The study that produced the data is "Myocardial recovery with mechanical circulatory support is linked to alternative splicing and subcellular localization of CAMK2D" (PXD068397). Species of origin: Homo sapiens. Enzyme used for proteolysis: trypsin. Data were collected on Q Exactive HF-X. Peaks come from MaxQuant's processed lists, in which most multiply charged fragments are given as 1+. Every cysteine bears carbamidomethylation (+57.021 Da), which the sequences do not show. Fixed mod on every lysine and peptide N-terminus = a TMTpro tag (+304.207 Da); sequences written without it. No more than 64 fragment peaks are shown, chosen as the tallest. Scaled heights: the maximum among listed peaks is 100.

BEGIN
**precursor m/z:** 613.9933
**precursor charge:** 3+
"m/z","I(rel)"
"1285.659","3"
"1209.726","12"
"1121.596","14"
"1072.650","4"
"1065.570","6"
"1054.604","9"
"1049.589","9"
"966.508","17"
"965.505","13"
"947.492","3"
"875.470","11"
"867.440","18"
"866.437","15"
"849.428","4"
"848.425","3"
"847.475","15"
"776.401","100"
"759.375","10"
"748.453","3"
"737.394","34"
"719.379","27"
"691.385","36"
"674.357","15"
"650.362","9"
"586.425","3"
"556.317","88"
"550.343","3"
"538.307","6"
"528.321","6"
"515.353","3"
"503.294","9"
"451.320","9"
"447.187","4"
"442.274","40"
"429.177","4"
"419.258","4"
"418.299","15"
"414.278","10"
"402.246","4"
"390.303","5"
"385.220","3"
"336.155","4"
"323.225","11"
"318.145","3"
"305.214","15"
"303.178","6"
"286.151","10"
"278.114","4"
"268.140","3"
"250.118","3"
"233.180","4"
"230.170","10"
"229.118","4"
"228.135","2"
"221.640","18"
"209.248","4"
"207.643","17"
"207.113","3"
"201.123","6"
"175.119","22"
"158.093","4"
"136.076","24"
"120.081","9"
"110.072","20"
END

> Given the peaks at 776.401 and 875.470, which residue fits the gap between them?
Measured gap 99.069 versus residue mass 99.068: a match to valine (V).

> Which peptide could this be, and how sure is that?
HNYGVVESFTVQR
P(correct): 99%

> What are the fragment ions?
{"imm. H": 110.072, "imm. F": 120.081, "imm. Y": 136.076, "y(1)-NH3": 158.093, "y(1)": 175.119, "int TV": 201.123, "b(1)(2+)": 221.640, "int VQ": 228.135, "int VE": 229.118, "int NY-CO": 250.118, "int NY": 278.114, "y(2)-NH3": 286.151, "y(2)": 303.178, "tag ion": 305.214, "int SFT-H2O": 318.145, "int SFT": 336.155, "y(3)-NH3": 385.220, "y(3)": 402.246, "a(1)": 414.278, "b(1)": 442.274, "y(4)": 503.294, "a(2)": 528.321, "b(2)-H2O": 538.307, "b(2)": 556.317, "y(5)": 650.362, "a(3)": 691.385, "b(3)": 719.379, "y(6)": 737.394, "b(4)-NH3": 759.375, "b(4)": 776.401, "a(5)": 847.475, "y(7)-H2O": 848.425, "y(7)": 866.437, "b(5)": 875.470, "y(8)-H2O": 947.492, "y(8)": 965.505, "y(10)": 1121.596}

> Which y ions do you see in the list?
y1, y2, y3, y4, y5, y6, y7, y8 and y10.

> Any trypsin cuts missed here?
Count: 0.

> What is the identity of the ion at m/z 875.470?
m/z 875.470: b(5), the first 5 residues (HNYGV), charge 1+.